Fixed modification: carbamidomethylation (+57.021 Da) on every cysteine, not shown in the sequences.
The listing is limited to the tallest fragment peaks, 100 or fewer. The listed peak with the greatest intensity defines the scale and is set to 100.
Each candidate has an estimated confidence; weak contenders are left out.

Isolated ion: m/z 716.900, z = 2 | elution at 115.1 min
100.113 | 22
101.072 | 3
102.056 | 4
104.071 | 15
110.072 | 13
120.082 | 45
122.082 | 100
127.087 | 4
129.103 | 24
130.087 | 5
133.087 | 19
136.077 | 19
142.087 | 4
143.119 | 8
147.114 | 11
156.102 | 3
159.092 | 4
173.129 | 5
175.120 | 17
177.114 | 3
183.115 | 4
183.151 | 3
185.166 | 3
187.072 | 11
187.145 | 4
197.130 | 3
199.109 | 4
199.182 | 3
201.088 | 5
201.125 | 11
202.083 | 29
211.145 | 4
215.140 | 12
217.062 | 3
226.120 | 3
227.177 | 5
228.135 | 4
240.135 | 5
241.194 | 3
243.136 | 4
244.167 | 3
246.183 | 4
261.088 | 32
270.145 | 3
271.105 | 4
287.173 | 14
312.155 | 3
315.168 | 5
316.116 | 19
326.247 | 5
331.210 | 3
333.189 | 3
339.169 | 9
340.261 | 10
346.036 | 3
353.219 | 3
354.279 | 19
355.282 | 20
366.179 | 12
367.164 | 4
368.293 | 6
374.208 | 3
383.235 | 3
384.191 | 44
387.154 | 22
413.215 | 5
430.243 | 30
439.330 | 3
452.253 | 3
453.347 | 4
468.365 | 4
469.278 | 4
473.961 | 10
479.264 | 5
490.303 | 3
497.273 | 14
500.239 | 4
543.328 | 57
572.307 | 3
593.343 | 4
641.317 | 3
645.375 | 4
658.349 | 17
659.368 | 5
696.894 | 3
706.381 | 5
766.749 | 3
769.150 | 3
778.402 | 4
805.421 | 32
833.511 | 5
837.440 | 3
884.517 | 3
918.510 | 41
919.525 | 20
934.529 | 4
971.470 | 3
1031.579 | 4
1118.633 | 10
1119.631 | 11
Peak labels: 175.120 -> y1, 333.189 -> y3, 430.243 -> y4, 543.328 -> y5, 658.349 -> y6, 805.421 -> y7, 918.510 -> y8, 1118.633 -> y10, 202.083 -> b3, 315.168 -> b4, 413.215 -> y4-NH3, 384.191 -> b5-H2O, 497.273 -> b6-H2O, 287.173 -> a4, 228.135 -> int(GGL), 120.082 -> imm F, 1119.631 -> y10 isotope
Interpretation: SGGLSILFDLPSAR
Reliability: firm, 99%
Intensity explained: 36% | Observed mass: 1431.785 Da

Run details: Organisms in this study: Ixodes scapularis and Oryctolagus cuniculus. The sample: extract: urea protein extract, trypsin digest. Protein cleavage by trypsin. The instrument in this experiment was Q Exactive HF.